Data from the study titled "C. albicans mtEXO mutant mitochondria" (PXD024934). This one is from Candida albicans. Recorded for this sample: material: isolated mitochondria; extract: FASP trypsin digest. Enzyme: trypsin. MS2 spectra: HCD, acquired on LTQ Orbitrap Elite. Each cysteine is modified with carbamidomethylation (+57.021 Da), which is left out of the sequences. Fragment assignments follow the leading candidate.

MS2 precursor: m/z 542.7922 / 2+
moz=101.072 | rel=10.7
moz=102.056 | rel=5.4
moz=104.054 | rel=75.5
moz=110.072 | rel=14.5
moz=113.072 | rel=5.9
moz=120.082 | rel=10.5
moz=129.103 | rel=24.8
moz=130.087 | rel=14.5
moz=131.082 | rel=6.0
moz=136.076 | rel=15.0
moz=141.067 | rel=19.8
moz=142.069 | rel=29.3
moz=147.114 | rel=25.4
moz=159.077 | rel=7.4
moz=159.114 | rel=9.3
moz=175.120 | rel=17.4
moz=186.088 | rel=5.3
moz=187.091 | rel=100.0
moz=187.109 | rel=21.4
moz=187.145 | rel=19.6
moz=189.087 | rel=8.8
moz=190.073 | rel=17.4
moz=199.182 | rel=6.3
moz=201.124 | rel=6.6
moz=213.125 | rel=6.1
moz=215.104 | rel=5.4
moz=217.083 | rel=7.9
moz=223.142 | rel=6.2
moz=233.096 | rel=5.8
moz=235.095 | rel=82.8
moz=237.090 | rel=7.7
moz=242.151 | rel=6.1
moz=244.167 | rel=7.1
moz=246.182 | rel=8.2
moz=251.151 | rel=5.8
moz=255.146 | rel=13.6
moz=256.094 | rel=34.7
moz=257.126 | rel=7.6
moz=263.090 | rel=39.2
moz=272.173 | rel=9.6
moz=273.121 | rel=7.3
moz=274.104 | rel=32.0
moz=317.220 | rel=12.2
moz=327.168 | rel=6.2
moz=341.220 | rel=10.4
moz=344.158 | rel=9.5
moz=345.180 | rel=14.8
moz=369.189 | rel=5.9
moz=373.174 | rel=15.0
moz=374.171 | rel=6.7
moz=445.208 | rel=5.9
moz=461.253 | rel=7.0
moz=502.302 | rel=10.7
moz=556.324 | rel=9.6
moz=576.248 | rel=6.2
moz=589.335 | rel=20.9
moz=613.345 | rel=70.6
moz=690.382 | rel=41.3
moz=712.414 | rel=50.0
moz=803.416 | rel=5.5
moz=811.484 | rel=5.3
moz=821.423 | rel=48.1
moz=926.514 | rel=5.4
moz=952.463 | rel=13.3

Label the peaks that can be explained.
a2 131.082, b2-H2O 141.067, b2 159.077, y1 175.120, y2-NH3 255.146, b3-H2O 256.094, y2 272.173, b3 274.104, a4 345.180, y3-NH3 369.189, b4 373.174, y5 556.324, y6 613.345, y7 712.414, y8 811.484, y9 926.514

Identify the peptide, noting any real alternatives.
GTDVVGGINPR
Conf.: very high

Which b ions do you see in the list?
b2, b3 and b4.

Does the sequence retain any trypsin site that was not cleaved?
There are none.

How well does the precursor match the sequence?
The calculated value is m/z 542.7909, and the resulting error is +2.4 ppm.